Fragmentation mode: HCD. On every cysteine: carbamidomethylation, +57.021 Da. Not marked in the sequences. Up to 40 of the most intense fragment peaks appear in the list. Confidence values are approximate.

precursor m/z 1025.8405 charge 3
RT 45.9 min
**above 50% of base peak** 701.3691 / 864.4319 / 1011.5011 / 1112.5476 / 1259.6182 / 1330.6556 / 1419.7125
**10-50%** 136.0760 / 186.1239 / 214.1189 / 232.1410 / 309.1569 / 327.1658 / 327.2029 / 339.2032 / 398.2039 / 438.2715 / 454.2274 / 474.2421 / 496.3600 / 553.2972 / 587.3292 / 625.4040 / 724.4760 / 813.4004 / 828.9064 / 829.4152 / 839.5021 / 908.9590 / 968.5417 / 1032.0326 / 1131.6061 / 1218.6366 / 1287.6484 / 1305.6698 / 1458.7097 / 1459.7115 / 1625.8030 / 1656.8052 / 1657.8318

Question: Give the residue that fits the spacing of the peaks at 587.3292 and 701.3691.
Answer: The match is asparagine (N): gap 114.0399, residue mass 114.0429.

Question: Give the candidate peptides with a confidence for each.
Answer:
1. RLIIEVDEYSSNPTQAFTFYNINQGR, 99%

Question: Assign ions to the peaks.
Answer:
  136.0760 imm. Y
  232.1410 y2
  309.1569 PTQ-H2O internal
  327.1658 PTQ internal
  398.2039 PTQA internal
  474.2421 y4
  496.3600 b4
  587.3292 y5
  625.4040 b5
  701.3691 y6
  724.4760 b6
  828.9064 y14 2+
  829.4152 y14 2+ M+1
  839.5021 b7
  864.4319 y7
  908.9590 b16 2+
  968.5417 b8
  1011.5011 y8
  1112.5476 y9
  1131.6061 b9
  1218.6366 b10
  1259.6182 y10
  1287.6484 b11-H2O
  1305.6698 b11
  1330.6556 y11
  1419.7125 b12
  1458.7097 y12
  1459.7115 y12 M+1
  1656.8052 y14

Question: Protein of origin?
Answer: Metallophosphoesterase domain-containing protein 1 (MPPED1, O15442), residues 42 to 67.